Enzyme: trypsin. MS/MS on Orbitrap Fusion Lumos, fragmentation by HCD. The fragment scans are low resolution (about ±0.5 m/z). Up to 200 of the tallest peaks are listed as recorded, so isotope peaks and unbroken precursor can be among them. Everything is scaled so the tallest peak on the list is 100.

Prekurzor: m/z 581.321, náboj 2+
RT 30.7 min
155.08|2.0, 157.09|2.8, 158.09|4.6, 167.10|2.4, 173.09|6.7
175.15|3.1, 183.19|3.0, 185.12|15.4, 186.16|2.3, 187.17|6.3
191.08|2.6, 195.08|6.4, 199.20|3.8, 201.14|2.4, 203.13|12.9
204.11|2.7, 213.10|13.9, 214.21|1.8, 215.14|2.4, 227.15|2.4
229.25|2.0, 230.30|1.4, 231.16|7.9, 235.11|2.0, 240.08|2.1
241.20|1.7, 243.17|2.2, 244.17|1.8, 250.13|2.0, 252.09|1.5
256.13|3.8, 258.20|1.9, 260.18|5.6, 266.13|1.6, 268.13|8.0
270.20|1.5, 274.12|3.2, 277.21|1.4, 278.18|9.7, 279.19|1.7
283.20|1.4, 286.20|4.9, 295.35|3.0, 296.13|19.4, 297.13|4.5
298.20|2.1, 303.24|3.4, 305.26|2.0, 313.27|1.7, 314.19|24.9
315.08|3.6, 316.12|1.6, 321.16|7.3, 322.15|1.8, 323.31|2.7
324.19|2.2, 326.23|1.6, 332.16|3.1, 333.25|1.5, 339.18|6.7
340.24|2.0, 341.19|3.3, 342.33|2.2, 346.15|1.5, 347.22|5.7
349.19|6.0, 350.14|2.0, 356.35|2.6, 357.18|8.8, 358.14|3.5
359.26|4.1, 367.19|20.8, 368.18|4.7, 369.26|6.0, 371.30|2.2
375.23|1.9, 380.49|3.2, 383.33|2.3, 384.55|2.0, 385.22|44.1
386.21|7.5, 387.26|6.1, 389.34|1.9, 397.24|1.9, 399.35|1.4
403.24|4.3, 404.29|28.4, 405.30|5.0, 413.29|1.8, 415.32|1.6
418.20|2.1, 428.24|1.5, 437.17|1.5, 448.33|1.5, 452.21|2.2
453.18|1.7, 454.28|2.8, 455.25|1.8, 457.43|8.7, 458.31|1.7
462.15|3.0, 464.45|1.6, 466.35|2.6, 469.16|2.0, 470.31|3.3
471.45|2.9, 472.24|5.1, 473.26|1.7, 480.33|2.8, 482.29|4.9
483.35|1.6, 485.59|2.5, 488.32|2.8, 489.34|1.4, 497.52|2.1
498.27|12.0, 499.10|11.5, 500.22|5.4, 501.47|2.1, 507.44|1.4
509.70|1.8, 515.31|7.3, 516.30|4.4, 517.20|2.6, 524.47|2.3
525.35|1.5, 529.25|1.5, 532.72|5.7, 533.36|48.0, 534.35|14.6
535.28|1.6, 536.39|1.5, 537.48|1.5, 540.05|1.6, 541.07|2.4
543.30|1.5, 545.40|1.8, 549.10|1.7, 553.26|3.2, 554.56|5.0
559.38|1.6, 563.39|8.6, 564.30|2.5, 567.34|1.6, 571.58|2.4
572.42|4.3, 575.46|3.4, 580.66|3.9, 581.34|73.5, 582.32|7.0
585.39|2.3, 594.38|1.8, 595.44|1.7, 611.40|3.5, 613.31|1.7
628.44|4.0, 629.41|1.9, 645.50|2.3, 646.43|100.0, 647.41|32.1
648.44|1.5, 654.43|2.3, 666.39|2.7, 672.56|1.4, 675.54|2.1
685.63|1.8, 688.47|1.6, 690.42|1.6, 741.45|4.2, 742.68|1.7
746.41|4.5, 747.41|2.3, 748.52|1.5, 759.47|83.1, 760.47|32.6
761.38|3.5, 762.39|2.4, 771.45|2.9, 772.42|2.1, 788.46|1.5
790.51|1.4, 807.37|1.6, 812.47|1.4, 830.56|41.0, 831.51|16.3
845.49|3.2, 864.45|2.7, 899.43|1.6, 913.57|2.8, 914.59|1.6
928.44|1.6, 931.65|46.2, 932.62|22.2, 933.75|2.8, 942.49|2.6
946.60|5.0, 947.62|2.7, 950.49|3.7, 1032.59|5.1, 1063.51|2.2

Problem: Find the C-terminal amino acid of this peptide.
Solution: Lysine, K.

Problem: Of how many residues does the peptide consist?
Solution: Length: 11 residues.

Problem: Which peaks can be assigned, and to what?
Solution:
260.18,y2 +IK
347.22,y3 +S
404.29,y4 +G
533.36,y5 +E
646.43,y6 +I
759.47,y7 +L
830.56,y8 +A
931.65,y9 +T
231.16,b2 +ET
332.16,b3 +T
403.24,b4 +A
515.31,y5-H2O
628.44,y6-H2O
913.57,y9-H2O
457.43,y9-H2O++
213.10,b2-H2O
314.19,b3-H2O
385.22,b4-H2O
498.27,b5-H2O
611.40,b6-H2O
203.13,a2
386.21,b4-H2O isotope
405.30,y4 isotope
534.35,y5 isotope
647.41,y6 isotope
760.47,y7 isotope
831.51,y8 isotope
932.62,y9 isotope

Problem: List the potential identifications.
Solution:
  ETTALIEGSIK (secure)

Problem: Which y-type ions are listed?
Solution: y2, y3, y4, y5, y6, y7, y8 and y9.

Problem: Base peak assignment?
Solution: m/z: 646.43 | Ion: y6 | Description: the last 6 residues (IEGSIK), charge 1+

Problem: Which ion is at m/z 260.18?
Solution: You are looking at y2 at m/z 260.18, which corresponds to the last 2 residues (IK), charge 1+.

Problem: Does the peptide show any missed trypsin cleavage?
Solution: It has none.